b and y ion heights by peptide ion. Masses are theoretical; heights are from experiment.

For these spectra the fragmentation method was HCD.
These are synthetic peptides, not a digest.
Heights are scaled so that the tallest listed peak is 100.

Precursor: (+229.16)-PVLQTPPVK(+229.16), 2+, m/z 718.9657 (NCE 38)
```
#1 327.223:3 [b1]
#2 335.228:2 [y4++]
#3 376.276:32 [y1]
#4 426.291:44 [b2]
#5 475.344:3 [y2]
#6 539.375:29 [b3]
#7 572.397:20 [y3]
#8 667.434:39 [b4]
#9 669.450:100 [y4]
#10 768.482:25 [b5]
#11 770.497:16 [y5]
#12 898.556:5 [y6]
#13 1011.640:4 [y7]
#14 1061.656:2 [b8]
```

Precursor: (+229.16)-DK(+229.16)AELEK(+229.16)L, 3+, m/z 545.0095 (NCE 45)
```
#1 132.102:3 [y1]
#2 345.197:100 [b1]
#3 351.731:29 [b2++]
#4 387.250:21 [b3++]
#5 451.771:99 [b4++]
#6 489.360:58 [y2]
#7 508.313:30 [b5++]
#8 572.834:42 [b6++]
#9 618.402:45 [y3]
#10 644.916:33 [y7++]
#11 731.486:26 [y4]
#12 773.492:10 [b3]
#13 860.529:20 [y5]
#14 902.535:26 [b4]
#15 931.566:14 [y6]
#16 1015.619:11 [b5]
#17 1144.661:12 [b6]
```

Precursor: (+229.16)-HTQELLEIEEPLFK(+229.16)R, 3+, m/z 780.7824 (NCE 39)
```
#1 175.119:57 [y1]
#2 184.118:6 [b1++]
#3 234.642:2 [b2++]
#4 266.692:1 [y2++]
#5 298.671:22 [b3++]
#6 340.226:3 [y3++]
#7 363.193:100 [b4++]
#8 367.229:55 [b1]
#9 419.735:57 [b5++]
#10 445.295:59 [y5++]
#11 468.277:26 [b2]
#12 476.277:7 [b6++]
#13 509.816:14 [y6++]
#14 532.377:6 [y2]
#15 540.798:10 [b7++]
#16 596.335:31 [b3]
#17 597.340:4 [b8++]
#18 630.879:11 [y8++]
#19 695.401:3 [y9++]
#20 725.378:89 [b4]
#21 726.383:14 [b10++]
#22 751.943:5 [y10++]
#23 792.529:6 [y4]
#24 808.485:3 [y11++]
#25 838.462:61 [b5]
#26 873.006:3 [y12++]
#27 889.582:73 [y5]
#28 951.546:27 [b6]
#29 987.559:5 [y14++]
#30 1018.625:23 [y6]
#31 1080.589:40 [b7]
#32 1147.667:25 [y7]
#33 1193.673:6 [b8]
#34 1260.751:25 [y8]
#35 1322.715:7 [b9]
#36 1389.794:23 [y9]
#37 1451.758:4 [b10]
#38 1502.878:16 [y10]
#39 1615.962:7 [y11]
#40 1745.005:4 [y12]
#41 1974.111:4 [y14]
```

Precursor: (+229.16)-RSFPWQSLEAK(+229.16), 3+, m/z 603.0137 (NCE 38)
```
#1 237.155:6 [b2++]
#2 310.690:5 [b3++]
#3 345.223:5 [y4++]
#4 359.216:31 [b4++]
#5 376.276:100 [y1]
#6 386.271:7 [b1]
#7 447.313:82 [y2]
#8 452.256:24 [b5++]
#9 452.769:10 [y6++]
#10 516.285:65 [b6++]
#11 545.808:27 [y7++]
#12 559.801:48 [b7++]
#13 576.355:75 [y3]
#14 594.335:6 [y8++]
#15 616.343:15 [b8++]
#16 620.372:13 [b3]
#17 680.864:24 [b9++]
#18 689.440:31 [y4]
#19 716.383:6 [b10++]
#20 717.424:7 [b4]
#21 776.472:57 [y5]
#22 903.504:21 [b5]
#23 904.530:13 [y6]
#24 1031.562:6 [b6]
#25 1090.609:6 [y7]
#26 1118.594:7 [b7]
```

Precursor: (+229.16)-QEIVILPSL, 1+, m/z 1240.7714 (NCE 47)
```
#1 358.229:41 [b1]
#2 487.271:100 [b2]
#3 600.355:28 [b3]
#4 699.424:5 [b4]
```

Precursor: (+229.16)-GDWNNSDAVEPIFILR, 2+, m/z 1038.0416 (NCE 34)
```
#1 175.119:48 [y1]
#2 287.192:10 [b1]
#3 288.203:9 [y2]
#4 401.287:9 [y3]
#5 402.219:100 [b2]
#6 548.355:10 [y4]
#7 588.298:16 [b3]
#8 661.440:3 [y5]
#9 702.341:19 [b4]
#10 758.492:78 [y6]
#11 816.384:19 [b5]
#12 887.535:18 [y7]
#13 903.416:7 [b6]
#14 986.603:8 [y8]
#15 1018.443:65 [b7]
#16 1057.641:70 [y9]
#17 1089.480:19 [b8]
#18 1172.667:7 [y10]
#19 1188.548:22 [b9]
#20 1259.699:12 [y11]
#21 1317.591:42 [b10]
#22 1373.742:7 [y12]
#23 1487.785:6 [y13]
#24 1527.728:3 [b12]
#25 1673.865:12 [y14]
```

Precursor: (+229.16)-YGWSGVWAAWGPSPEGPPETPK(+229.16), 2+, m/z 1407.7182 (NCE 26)
```
#1 376.276:8 [y1]
#2 473.328:100 [y2]
#3 574.376:39 [y3]
#4 636.334:10 [b3]
#5 723.366:15 [b4]
#6 800.472:11 [y5]
#7 879.456:36 [b6]
#8 897.524:57 [y6]
#9 954.546:58 [y7]
#10 1065.536:24 [b7]
#11 1136.573:44 [b8]
#12 1180.641:42 [y9]
#13 1207.610:69 [b9]
#14 1364.726:27 [y11]
#15 1393.689:52 [b10]
#16 1421.747:56 [y12]
#17 1450.711:28 [b11]
#18 1607.827:20 [y13]
#19 1634.795:13 [b13]
```

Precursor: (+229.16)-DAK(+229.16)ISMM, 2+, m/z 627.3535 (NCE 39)
```
#1 150.058:9 [y1]
#2 281.099:7 [y2]
#3 345.197:88 [b1]
#4 368.131:1 [y3]
#5 416.234:35 [b2]
#6 443.792:55 [b4++]
#7 487.308:100 [b5++]
#8 552.828:29 [b6++]
#9 773.492:6 [b3]
#10 838.473:7 [y5]
#11 886.576:1 [b4]
#12 909.510:25 [y6]
#13 973.608:2 [b5]
```